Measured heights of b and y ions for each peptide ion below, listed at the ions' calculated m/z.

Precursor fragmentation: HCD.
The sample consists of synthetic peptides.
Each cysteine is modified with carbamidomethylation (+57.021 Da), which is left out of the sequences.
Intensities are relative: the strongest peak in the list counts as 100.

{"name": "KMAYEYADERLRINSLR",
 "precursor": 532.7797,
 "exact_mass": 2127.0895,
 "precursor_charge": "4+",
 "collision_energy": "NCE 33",
 "MZ": [175.119, 260.143, 288.203, 331.180, 343.221, 375.235, 386.235, 436.277, 448.257, 489.278, 494.243, 502.611, 514.328, 545.625, 578.849, 599.980, 602.362, 623.286, 623.659, 636.363, 667.339, 671.881, 753.413, 817.934, 899.466, 934.984, 972.413],
 "rel": [19, 2, 3, 1, 4, 2, 72, 2, 2, 2, 1, 11, 3, 9, 10, 25, 2, 2, 94, 1, 100, 2, 3, 2, 3, 1, 3],
 "label": ["y1", "b2", "y2", "b3", "y8+++", "y3", "y9+++", "y7++", "y11+++", "y4", "b4", "y12+++", "y8++", "y13+++", "y9++", "y14+++", "y5", "b5", "y15+++", "y10++", "y16+++", "y11++", "y12++", "y13++", "y14++", "y15++", "b8"]}

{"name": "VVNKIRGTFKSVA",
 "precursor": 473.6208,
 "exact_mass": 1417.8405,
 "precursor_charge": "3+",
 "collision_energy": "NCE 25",
 "MZ": [189.123, 199.144, 313.187, 355.737, 433.248, 489.790, 508.306, 553.838, 572.353, 610.859, 615.870, 660.393, 665.404],
 "rel": [3, 17, 2, 1, 2, 7, 1, 9, 14, 100, 10, 30, 3],
 "label": ["y2", "b2", "b3", "b6++", "y8++", "y9++", "b9++", "y10++", "b10++", "y11++", "b11++", "y12++", "b12++"]}

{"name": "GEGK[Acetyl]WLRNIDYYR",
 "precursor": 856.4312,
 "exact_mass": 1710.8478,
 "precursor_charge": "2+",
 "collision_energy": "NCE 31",
 "MZ": [175.119, 187.071, 338.182, 414.198, 501.246, 600.278, 606.312, 616.273, 649.836, 713.362, 729.357, 734.888, 763.399, 843.400, 869.463, 983.506, 1096.590, 1211.617, 1374.680, 1537.743],
 "rel": [28, 2, 3, 6, 96, 3, 2, 9, 2, 3, 6, 2, 55, 11, 7, 9, 10, 100, 12, 8],
 "label": ["y1", "b2", "y2", "b4", "y3", "b5", "b10++", "y4", "y9++", "b6", "y5", "y10++", "y11++", "y6", "b7", "b8", "b9", "b10", "b11", "b12"]}

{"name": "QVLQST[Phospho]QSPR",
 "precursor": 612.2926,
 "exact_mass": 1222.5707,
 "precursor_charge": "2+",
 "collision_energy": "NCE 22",
 "MZ": [175.119, 228.134, 272.172, 341.218, 359.204, 442.187, 469.277, 487.262, 498.729, 556.309, 668.276, 755.308, 883.367, 952.414, 996.451, 1095.519],
 "rel": [6, 56, 52, 32, 49, 49, 14, 24, 69, 5, 22, 90, 32, 5, 100, 5],
 "label": ["y1", "b2", "y2", "b3", "y3", "y7++", "b4", "y4", "y8++", "b5", "y5", "y6", "y7", "b8", "y8", "y9"]}

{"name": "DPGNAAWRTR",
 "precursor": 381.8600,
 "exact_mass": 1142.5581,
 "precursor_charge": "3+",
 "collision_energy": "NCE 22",
 "MZ": [175.119, 213.087, 216.638, 270.108, 309.677, 345.196, 380.714, 437.736, 466.246, 514.773],
 "rel": [2, 6, 2, 2, 9, 18, 62, 18, 100, 11],
 "label": ["y1", "b2", "y3++", "b3", "y4++", "y5++", "y6++", "y7++", "y8++", "y9++"]}

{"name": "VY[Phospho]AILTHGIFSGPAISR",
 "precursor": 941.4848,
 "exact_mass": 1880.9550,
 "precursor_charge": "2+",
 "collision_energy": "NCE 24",
 "MZ": [175.119, 262.151, 414.142, 527.227, 543.325, 600.346, 621.833, 640.311, 678.375, 687.378, 734.917, 741.358, 770.436, 834.447, 878.417, 935.439, 947.531, 1004.552, 1048.523, 1141.611, 1195.591, 1242.659, 1282.623, 1339.645, 1355.743, 1468.827, 1507.734, 1620.819],
 "rel": [22, 26, 24, 78, 9, 32, 7, 42, 28, 29, 21, 19, 36, 60, 41, 10, 19, 82, 47, 91, 27, 100, 9, 9, 46, 6, 7, 8],
 "label": ["y1", "y2", "b3", "b4", "y5", "y6", "y12++", "b5", "y13++", "y7", "y14++", "b6", "y15++", "y8", "b7", "b8", "y9", "y10", "b9", "y11", "b10", "y12", "b11", "b12", "y13", "y14", "b14", "b15"]}